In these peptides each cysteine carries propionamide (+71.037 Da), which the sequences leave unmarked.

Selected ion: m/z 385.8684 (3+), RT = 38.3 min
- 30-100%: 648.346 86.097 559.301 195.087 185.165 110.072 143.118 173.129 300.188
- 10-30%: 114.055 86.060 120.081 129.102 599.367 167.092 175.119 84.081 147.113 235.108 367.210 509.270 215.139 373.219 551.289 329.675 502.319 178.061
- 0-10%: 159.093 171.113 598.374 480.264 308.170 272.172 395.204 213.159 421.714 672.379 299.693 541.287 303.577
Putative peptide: [Acetyl]-ASLGHPATFGR
Conf.: very strong, 98%
Not ruled out: none
Modifications: acetylation on the N-terminus
Calculated monoisotopic mass: 1154.5833 Da
Precursor error: +0.1 ppm
Annotated peaks: 86.06: a1 | 86.10: L/I immonium | 110.07: H immonium | 114.06: b1 | 120.08: F immonium | 143.12: int. LG-CO | 167.09: int. GH-CO | 171.11: int. LG | 175.12: y1 | 195.09: int. GH | 308.17: int. LGH | 329.68: b7-H2O^2+ | 395.20: int. SLGH | 421.71: y8^2+ | 480.26: y4 | 551.29: y5 | 648.35: y6

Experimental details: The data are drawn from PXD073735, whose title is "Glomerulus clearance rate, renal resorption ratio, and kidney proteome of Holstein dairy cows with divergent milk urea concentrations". The sample originates from Bos taurus. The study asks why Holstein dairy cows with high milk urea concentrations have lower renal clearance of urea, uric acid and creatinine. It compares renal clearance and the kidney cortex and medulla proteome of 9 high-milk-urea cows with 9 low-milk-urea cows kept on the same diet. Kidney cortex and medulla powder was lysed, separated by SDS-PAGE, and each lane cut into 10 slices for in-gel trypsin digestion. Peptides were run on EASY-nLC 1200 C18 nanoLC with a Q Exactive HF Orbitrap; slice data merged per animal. The digestion used trypsin. Spectra from Q Exactive HF.